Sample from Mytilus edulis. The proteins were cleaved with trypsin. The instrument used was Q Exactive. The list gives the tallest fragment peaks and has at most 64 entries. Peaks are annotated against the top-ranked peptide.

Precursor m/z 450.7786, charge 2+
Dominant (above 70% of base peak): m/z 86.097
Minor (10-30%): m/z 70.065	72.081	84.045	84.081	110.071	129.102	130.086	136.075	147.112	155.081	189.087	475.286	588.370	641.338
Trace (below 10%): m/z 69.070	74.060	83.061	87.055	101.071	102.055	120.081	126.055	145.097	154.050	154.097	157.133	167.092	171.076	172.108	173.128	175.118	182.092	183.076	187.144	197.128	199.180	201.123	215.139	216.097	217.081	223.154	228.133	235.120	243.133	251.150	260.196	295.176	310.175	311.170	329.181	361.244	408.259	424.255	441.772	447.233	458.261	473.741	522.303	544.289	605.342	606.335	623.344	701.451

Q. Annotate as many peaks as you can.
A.
* 147.112 = y1
* 260.196 = y2
* 361.244 = y3
* 475.286 = y4
* 588.370 = y5
* 701.451 = y6
* 129.102 = y1-H2O
* 130.086 = y1-NH3
* 458.261 = y4-NH3
* 182.092 = b2-H2O
* 183.076 = b2-NH3
* 295.176 = b3-H2O
* 408.259 = b4-H2O
* 522.303 = b5-H2O
* 623.344 = b6-H2O
* 101.071 = a1
* 172.108 = a2
* 441.772 = prec-H2O(2+)
* 187.144 = int(TI-CO)
* 197.128 = int(TI-H2O)
* 215.139 = int(TI)
* 216.097 = int(NT)
* 228.133 = int(LN)
* 311.170 = int(LNT-H2O)
* 329.181 = int(LNT)
* 74.060 = imm. T
* 84.045 = imm. Q-NH3
* 84.081 = imm. K-NH3
* 86.097 = imm. L/I
* 87.055 = imm. N

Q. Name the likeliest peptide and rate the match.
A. QALLNTIK
Conf.: 0.99
Other candidates: -

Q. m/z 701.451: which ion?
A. m/z 701.451 is assigned as y6, that is, the last 6 residues (LLNTIK), charge 1+.